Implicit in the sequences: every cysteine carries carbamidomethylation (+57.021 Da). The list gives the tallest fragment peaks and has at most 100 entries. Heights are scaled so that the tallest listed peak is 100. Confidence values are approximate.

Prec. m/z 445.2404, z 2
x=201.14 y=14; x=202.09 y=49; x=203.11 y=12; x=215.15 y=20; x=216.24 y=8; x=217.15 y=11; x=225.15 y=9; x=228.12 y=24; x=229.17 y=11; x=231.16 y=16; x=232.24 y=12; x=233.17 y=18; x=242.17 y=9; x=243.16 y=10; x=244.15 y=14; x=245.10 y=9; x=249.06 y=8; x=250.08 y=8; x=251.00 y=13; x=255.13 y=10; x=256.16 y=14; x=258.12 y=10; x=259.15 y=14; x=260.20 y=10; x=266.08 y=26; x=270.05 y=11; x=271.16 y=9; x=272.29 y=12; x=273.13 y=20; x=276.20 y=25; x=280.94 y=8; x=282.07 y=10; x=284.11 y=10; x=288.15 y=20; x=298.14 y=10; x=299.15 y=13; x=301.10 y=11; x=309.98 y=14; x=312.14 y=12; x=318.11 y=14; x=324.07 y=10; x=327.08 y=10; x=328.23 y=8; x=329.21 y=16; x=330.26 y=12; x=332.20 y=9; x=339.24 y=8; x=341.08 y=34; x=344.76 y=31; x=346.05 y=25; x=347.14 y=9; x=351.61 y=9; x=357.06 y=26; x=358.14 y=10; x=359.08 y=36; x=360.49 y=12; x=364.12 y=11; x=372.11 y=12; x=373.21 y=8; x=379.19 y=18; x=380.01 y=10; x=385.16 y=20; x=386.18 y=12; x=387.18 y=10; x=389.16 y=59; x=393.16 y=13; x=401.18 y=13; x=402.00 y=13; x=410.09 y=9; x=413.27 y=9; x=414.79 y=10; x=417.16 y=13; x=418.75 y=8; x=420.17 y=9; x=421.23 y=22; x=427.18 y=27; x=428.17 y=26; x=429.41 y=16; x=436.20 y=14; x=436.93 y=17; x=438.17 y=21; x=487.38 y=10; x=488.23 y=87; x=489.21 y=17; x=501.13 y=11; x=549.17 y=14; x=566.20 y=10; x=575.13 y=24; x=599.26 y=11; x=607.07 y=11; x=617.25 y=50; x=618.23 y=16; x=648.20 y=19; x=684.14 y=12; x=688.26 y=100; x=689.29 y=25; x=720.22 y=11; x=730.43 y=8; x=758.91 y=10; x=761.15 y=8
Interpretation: SNAEVLTR
Posterior probability: 98%
Modified residues: none; Molecular formula: C36H64N12O14; Monoisotopic mass: 888.4665 Da; Precursor error: -0.3 ppm; Share of listed intensity explained: 31%; Bonds covered: 5 of 7; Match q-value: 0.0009; From protein: Aspartate carbamoyltransferase catalytic subunit (pyrB, P05654); Location: 164-171
Annotated peaks:
202.09 → b2
255.13 → b3-H2O
273.13 → b3
276.20 → y2
344.76 → y6(2+)
389.16 → y3
436.20 → precursor-H2O(2+)
488.23 → y4
489.21 → y4 isotope
501.13 → b5
617.25 → y5
618.23 → y5 isotope
688.26 → y6
689.29 → y6 isotope

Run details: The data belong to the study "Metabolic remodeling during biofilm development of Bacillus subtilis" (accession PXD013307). The sample derives from Bacillus subtilis subsp. subtilis NCIB 3610 = ATCC 6051 = DSM 10. Experimental condition: strain: NCIB 3610; material: pellicle biofilm cells; time: 28 h. The protease here was trypsin. Ions fragmented via HCD. MS2 resolution: low (0.5 m/z tolerance).